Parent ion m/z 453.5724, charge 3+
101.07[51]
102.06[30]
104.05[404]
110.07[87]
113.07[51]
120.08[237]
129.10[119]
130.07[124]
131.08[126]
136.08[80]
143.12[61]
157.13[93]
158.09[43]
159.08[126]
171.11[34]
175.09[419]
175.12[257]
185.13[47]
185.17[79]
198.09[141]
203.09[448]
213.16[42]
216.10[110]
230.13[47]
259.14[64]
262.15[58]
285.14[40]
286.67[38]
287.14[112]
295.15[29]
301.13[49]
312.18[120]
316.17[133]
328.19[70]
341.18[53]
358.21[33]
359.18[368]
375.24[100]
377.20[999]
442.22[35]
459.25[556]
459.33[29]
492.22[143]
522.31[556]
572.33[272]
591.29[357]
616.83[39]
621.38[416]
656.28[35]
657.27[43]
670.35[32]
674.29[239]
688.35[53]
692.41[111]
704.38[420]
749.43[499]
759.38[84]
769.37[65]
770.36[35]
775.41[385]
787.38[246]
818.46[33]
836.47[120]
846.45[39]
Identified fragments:
mz,ion
175.12,y1
312.18,y2
459.25,y3
230.13,y3++
572.33,y4
286.67,y4++
674.29,b6
787.38,b7
158.09,y1-NH3
295.15,y2-NH3
442.22,y3-NH3
656.28,b6-H2O
657.27,b6-NH3
769.37,b7-H2O
770.36,b7-NH3
759.38,a7
110.07,imm(H)
120.08,imm(F)
136.08,imm(Y)
Plausible peptides:
1) KGH(ox)YDGLIFHR - likely, 70%

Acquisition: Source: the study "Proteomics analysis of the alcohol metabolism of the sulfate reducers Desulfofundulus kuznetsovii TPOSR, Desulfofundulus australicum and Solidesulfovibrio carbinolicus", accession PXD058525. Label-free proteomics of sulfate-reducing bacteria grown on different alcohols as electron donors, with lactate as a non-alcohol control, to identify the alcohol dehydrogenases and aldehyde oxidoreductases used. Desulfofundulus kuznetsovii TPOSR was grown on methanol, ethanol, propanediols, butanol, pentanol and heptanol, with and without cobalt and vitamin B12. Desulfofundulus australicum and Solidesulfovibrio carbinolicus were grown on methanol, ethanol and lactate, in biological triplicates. Recorded for this sample: material: cells; genotype: wild type; treatment: electron donor: methanol; dose: 20 mM; medium: sulfate basal medium with cobalt and vitamin B12; time: mid-exponential phase. Peptides were produced with trypsin as the protease. Mass spectrometer: Orbitrap Exploris 480. Fragmentation method: HCD.